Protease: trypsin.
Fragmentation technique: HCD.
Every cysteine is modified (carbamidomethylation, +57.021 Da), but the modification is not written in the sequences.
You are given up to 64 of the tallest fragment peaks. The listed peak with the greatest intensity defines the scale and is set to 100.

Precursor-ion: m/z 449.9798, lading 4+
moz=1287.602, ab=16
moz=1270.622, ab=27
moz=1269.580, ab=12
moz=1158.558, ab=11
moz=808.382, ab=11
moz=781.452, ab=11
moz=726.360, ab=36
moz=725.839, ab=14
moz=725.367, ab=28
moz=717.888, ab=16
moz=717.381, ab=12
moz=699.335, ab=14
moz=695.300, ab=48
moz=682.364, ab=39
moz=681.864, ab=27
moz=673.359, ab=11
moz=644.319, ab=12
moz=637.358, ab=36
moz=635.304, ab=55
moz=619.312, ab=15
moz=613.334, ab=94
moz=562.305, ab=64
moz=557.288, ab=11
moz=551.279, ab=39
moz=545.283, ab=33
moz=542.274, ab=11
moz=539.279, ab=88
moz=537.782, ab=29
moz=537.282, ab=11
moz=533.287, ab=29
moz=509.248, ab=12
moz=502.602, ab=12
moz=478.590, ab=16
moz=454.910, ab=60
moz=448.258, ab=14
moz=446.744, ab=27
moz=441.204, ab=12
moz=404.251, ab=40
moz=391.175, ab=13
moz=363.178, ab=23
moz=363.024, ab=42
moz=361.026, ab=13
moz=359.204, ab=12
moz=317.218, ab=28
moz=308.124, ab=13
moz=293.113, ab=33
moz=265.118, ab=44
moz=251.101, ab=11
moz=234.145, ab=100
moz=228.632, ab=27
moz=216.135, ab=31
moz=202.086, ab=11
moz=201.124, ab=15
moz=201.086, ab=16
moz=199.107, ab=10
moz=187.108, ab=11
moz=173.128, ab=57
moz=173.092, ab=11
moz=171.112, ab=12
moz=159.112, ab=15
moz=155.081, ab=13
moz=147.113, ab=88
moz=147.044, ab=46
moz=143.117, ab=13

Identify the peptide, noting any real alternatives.
YEAAHLRPYYEGLSK, very high, 99%

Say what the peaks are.
147.113 y1, 216.135 y2-H2O, 234.145 y2, 265.118 a2, 293.113 b2, 404.251 y4, 454.910 y11+++, 478.590 y12+++, 542.274 b9-H2O++, 545.283 y14+++, 551.279 b9++, 613.334 y10++, 681.864 y11++, 682.364 y11++ iso1, 717.381 y12++, 717.888 y12++ iso1, 725.839 b12++

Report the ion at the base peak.
Assignment for m/z 234.145: y2, i.e. the last 2 residues (SK), charge 1+.